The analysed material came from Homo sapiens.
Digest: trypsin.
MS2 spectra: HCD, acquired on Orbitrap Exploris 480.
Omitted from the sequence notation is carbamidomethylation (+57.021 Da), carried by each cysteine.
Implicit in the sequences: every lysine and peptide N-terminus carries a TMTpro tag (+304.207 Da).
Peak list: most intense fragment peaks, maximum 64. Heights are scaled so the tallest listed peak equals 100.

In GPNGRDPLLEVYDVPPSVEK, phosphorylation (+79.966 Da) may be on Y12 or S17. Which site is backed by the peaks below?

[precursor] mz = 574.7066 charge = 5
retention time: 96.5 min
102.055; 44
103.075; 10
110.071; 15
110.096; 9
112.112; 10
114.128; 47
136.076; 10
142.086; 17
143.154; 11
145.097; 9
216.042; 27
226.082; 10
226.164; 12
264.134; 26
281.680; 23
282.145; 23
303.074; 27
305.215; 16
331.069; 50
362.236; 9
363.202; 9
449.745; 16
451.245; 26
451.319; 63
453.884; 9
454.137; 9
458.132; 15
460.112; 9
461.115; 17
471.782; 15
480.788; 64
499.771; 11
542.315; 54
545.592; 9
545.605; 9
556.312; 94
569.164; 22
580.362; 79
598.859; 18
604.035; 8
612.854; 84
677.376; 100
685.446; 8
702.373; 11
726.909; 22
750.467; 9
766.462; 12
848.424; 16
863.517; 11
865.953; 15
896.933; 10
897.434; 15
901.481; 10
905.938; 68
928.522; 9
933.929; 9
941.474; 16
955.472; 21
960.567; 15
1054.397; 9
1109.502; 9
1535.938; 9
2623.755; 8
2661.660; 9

Site = Y12; peptide = GPNGRDPLLEVY[+79.9663]DVPPSVEK. Y12 fits y(6)++ at 480.788, b(13)++ at 905.938 and b(14)++ at 955.472; the alternative, S17, fails to.

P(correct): 99%
Assigned peaks: 451.319: y(1), 226.164: y(1)++, 580.362: y(2), 766.462: y(4), 863.517: y(5), 960.567: y(6), 480.788: y(6)++, 362.236: b(1), 901.481: b(6), 451.245: b(6)++, 499.771: b(7)++, 556.312: b(8)++, 612.854: b(9)++, 677.376: b(10)++, 726.909: b(11)++, 848.424: b(12)++, 905.938: b(13)++, 955.472: b(14)++, 281.680: y(2)-H2O++, 471.782: y(6)-H2O++, 896.933: b(13)-H2O++, 264.134: internal-PPS-H2O, 282.145: internal-PPS, 458.132: internal-VY[+79.9663]D, 102.055: E immonium, 136.076: Y immonium, 216.042: Y(ph) immonium, 305.215: intact tag, 897.434: b(13)-H2O++ iso1